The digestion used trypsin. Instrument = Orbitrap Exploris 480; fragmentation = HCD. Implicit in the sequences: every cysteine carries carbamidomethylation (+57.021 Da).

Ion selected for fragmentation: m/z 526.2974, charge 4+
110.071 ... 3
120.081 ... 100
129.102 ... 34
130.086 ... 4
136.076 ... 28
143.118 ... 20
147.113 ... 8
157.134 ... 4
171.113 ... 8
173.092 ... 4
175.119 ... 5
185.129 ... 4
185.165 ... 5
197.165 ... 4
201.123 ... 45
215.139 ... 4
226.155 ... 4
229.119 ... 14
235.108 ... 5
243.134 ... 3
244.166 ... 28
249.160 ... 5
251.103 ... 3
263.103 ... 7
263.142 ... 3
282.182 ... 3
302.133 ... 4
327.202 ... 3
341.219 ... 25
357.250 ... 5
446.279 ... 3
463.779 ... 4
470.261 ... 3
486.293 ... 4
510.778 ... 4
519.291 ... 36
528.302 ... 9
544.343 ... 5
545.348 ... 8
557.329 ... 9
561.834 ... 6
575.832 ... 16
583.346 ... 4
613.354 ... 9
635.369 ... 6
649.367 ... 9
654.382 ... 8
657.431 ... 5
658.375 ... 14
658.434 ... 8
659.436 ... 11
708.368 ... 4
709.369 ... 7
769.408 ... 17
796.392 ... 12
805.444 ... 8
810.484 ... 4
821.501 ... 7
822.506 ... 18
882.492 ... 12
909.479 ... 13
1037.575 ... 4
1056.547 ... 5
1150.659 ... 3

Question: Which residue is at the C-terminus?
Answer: K, lysine.

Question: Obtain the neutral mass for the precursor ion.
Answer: Neutral mass = 4 × (m/z − 1.00728) = 2101.160 Da.

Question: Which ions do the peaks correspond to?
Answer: y1 (147.113), y2 (244.166), y3 (357.250), y4 (486.293), y5 (557.329), y6 (658.375), y7 (805.444), b10 (1037.575), b10^2 (519.291), b11 (1150.659), b11^2 (575.832), b12^2 (649.367), y1-H2O (129.102), y1-NH3 (130.086), y2-H2O (226.155), b3-NH3 (282.182), b10-NH3^2 (510.778), internal-TAE (302.133), immonium F (120.081)

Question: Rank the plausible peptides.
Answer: KIGALARPDDIFFTAELPK (prob. 99%)

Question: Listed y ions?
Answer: y1, y2, y3, y4, y5, y6 and y7.